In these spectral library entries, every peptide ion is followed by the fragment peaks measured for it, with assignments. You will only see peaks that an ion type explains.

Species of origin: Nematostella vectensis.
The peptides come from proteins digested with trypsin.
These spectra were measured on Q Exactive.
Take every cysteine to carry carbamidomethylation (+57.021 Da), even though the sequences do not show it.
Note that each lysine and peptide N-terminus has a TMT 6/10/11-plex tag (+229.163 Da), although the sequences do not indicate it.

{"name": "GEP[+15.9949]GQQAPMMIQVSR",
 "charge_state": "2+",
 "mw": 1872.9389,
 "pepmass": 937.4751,
 "data": [[101.071, 8, "Q immonium"], [175.118, 35, "y1"], [229.100, 13, "internal-PM"], [230.169, 50, "intact tag"], [245.123, 8, "y2-NH3"], [259.196, 8, "a1"], [262.150, 11, "y2"], [287.190, 29, "b1"], [299.134, 9, "internal-P[+15.9949]GQ"], [360.140, 13, "internal-PMM"], [388.238, 63, "a2"], [416.233, 100, "b2"], [489.277, 11, "y4"], [586.302, 9, "b4"], [686.364, 13, "a5"], [714.359, 23, "b5"], [814.422, 10, "a6"], [842.417, 36, "b6"], [885.458, 10, "a7"], [913.454, 57, "b7"], [1032.529, 33, "y9"], [1141.546, 15, "b9"], [1160.587, 19, "y10"], [1272.587, 18, "b10"], [1345.666, 8, "y12"], [1385.672, 9, "b11"], [1458.714, 92, "y13"], [1587.754, 7, "y14"]]}
Conf.: 0.99

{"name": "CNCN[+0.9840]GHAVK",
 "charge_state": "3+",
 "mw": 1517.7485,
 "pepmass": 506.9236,
 "data": [[110.071, 100, "H immonium"], [133.043, 3, "C(cam) immonium"], [167.092, 10, "internal-GH-CO"], [181.108, 5, "internal-HA-CO"], [195.087, 13, "internal-GH"], [209.103, 7, "internal-HA"], [230.169, 28, "intact tag"], [266.124, 4, "internal-GHA"], [376.274, 36, "y1"], [390.199, 8, "b1"], [475.342, 42, "y2"], [504.241, 9, "b2"], [546.379, 49, "y3"], [664.272, 11, "b3"], [683.437, 15, "y4"], [740.459, 9, "y5"], [779.298, 19, "b4"], [808.325, 11, "a5"], [836.319, 32, "b5"], [945.384, 23, "a6"], [973.378, 20, "b6"], [1044.414, 5, "b7"]]}
Conf.: 0.99

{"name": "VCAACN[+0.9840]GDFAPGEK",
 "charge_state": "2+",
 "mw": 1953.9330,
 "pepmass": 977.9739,
 "data": [[230.170, 100, "intact tag"], [301.243, 20, "a1"], [329.238, 23, "b1"], [376.275, 33, "y1"], [489.268, 10, "b2"], [560.306, 7, "b3"], [562.339, 6, "y3"], [631.341, 6, "b4"], [659.391, 75, "y4"], [730.423, 10, "y5"], [877.495, 13, "y6"], [1078.448, 21, "b8"], [1225.518, 7, "b9"], [1296.548, 9, "b10"]]}
Conf.: 0.90

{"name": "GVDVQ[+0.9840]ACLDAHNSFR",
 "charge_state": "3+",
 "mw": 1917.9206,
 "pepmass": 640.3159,
 "data": [[110.071, 70, "H immonium"], [120.081, 17, "F immonium"], [133.043, 69, "C(cam) immonium"], [158.092, 7, "y1-NH3"], [175.119, 34, "y1"], [209.103, 11, "internal-AH"], [229.118, 7, "internal-VQ[+0.9840]"], [230.170, 19, "intact tag"], [232.074, 8, "internal-AC"], [252.109, 7, "internal-HN"], [287.191, 5, "b1"], [322.187, 7, "y2"], [386.259, 11, "b2"], [389.148, 10, "internal-CLD"], [409.218, 15, "y3"], [501.286, 100, "b3"], [506.234, 8, "y4-NH3"], [523.261, 35, "y4"], [600.354, 69, "b4"], [660.320, 53, "y5"], [701.401, 10, "a5"], [729.396, 94, "b5"], [731.356, 59, "y6"], [772.437, 9, "a6"], [800.433, 52, "b6"], [846.383, 57, "y7"], [959.466, 26, "y8"], [1119.498, 16, "y9"], [1188.575, 10, "b9"], [1190.535, 12, "y10"]]}
Conf.: 0.99